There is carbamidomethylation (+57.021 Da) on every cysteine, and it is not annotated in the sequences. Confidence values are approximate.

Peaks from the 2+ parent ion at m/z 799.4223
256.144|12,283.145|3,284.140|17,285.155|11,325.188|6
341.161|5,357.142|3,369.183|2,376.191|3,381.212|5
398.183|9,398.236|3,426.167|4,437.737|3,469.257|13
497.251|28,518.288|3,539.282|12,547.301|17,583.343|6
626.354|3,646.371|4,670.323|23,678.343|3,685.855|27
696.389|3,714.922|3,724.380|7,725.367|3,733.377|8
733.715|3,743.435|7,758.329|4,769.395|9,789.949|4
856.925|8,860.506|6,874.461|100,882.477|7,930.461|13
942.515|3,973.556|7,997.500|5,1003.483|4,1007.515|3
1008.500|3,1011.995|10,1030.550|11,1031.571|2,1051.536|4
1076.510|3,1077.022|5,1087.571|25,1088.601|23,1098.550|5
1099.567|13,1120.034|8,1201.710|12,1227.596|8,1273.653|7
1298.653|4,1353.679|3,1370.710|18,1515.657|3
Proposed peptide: NLPWGGVPMVPQFR, 0.99
Mods: none; Chemical formula: C75H112N20O17S; Calculated monoisotopic mass: 1596.8235 Da; Explained intensity: 47%; Residues the ladder does not order: N1-L2, G6-V7, P8-M9, P11-R14
Marked peaks:
y4 547.301
y5 646.371
y7 874.461
y7 2+ 437.737
y9 1030.550
y10 1087.571
y11 1273.653
y12 1370.710
y12 2+ 685.855
b3 325.188
b7 724.380
b10 1051.536
y12-NH3 1353.679
a7 696.389
int PWG 341.161
int PWGG 398.183
int PWGGV 497.251
Probable second peptide in the scan: IGNLLDITLKELEK, charge 2, m/z 799.97; its peaks: b3 285.155, b6 626.354, y7 860.506, y10 1201.710

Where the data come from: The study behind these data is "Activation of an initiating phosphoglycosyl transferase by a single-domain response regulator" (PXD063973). Species: Myxococcus xanthus DK 1622. The sample: strain: DK1622 background; material: cells. Digestion enzyme: trypsin. These are HCD spectra acquired on Orbitrap Exploris 480.